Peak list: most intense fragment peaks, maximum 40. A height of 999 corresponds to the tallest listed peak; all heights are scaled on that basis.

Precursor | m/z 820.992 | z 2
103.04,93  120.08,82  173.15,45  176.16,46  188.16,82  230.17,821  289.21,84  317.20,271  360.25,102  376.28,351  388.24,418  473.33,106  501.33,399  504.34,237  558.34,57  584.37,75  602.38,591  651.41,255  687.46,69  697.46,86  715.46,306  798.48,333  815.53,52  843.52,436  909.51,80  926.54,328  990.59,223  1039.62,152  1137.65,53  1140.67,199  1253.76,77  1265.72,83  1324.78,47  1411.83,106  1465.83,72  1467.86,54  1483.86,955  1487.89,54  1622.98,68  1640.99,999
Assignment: [TMT6plex]-SALTIQFFQK[TMT6plex] (very strong, 99%)
Chemical formula: C72[13C]8H127N15[15N]2O19 | Calculated mass: 1639.9703 Da | Intensity explained: 82% | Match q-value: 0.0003 | From protein: Ras-related protein M-Ras (Mras, O08989) | Taxon: Mus musculus
Identified fragments:
120.08  immonium F
230.17  whole tag
289.21  a1
317.20  b1
360.25  a2
376.28  y1
388.24  b2
473.33  a3
501.33  b3
504.34  y2
584.37  b4-H2O
602.38  b4
651.41  y3
687.46  a5
697.46  b5-H2O
715.46  b5
798.48  y4
815.53  a6
843.52  b6
909.51  y5-NH3
926.54  y5
990.59  b7
1039.62  y6
1137.65  b8
1140.67  y7
1253.76  y8
1265.72  b9
1324.78  y9
1640.99  precursor

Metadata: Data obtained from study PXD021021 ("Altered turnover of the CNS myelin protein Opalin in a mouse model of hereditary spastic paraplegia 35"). The sample under study is from Mus musculus. Experimental condition: material: brain myelin; mixed conditions: wild type and FA2H knockout at 6, 13 and 17 months. The digestion used trypsin. Instrument: LTQ Orbitrap Velos. Peaks come from MaxQuant's processed lists, in which most multiply charged fragments are given as 1+.